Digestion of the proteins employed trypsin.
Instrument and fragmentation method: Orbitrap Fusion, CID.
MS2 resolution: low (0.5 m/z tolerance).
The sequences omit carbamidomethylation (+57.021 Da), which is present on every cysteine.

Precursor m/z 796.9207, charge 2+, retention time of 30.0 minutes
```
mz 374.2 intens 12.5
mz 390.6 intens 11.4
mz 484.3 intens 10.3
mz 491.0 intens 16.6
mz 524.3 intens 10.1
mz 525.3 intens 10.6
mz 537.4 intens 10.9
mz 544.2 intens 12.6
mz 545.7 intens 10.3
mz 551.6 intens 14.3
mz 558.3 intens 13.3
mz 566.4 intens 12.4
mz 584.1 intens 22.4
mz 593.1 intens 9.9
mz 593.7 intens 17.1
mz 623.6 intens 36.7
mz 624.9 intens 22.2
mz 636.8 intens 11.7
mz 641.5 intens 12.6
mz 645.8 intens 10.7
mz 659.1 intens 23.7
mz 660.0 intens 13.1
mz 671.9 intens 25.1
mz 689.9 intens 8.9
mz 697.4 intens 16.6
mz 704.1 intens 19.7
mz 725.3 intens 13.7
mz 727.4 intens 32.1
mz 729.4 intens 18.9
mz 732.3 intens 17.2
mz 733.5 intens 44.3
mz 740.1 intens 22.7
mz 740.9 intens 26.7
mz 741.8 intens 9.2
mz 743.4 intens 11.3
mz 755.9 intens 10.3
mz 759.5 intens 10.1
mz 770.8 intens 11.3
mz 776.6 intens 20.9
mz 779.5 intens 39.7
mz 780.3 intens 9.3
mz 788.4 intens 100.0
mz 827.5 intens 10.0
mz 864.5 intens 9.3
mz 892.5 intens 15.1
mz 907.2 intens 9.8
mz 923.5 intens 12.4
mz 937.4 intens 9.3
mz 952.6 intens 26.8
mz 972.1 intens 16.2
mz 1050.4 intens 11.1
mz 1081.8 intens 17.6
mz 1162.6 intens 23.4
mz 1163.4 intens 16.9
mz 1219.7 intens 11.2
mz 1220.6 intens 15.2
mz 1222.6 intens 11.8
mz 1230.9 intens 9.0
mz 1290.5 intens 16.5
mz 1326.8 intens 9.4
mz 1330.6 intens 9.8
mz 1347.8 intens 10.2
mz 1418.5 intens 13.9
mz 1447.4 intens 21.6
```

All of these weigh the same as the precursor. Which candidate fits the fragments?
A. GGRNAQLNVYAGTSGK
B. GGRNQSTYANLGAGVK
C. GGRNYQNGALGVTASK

Which one? B, GGRNQSTYANLGAGVK.

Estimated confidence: firm, 99%
Assigned peaks: 374.2 y4, 544.2 y6, 729.4 y8, 740.1 y14²⁺, 864.5 b8, 892.5 y9, 1162.6 b11, 1163.4 b11 isotope, 1290.5 b13, 1330.6 b14-NH3